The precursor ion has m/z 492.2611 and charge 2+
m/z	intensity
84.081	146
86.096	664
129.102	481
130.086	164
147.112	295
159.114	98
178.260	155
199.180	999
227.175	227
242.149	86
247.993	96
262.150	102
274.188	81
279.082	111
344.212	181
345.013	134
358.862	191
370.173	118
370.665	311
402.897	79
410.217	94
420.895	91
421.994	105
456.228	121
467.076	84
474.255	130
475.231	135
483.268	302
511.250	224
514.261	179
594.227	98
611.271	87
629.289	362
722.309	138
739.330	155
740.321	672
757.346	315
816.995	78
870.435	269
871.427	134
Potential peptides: {"ILQN[Deamidated]EHTK": 0.99}
Chemical formula: C42H70N12O15 | Error: -0.7 ppm | Bond coverage: 5 of 7 | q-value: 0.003 | Measured neutral mass: 982.508 Da | Order not shown by the fragments: E5-T7
Peak assignments: 84.08 (Imm-K-NH3); 86.10 (Imm-L/I); 129.10 (y1-H2O); 130.09 (y1-NH3); 147.11 (y1); 199.18 (a2); 227.18 (b2); 242.15 (internal-LQ); 370.17 (y6-H2O^2); 370.67 (y6-NH3^2); 514.26 (y4); 629.29 (y5); 739.33 (y6-H2O); 740.32 (y6-NH3); 757.35 (y6); 870.44 (y7)

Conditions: Recorded for this sample: organism: Saccharomyces cerevisiae. The proteins were cleaved with trypsin. MS2 fragmentation method: HCD.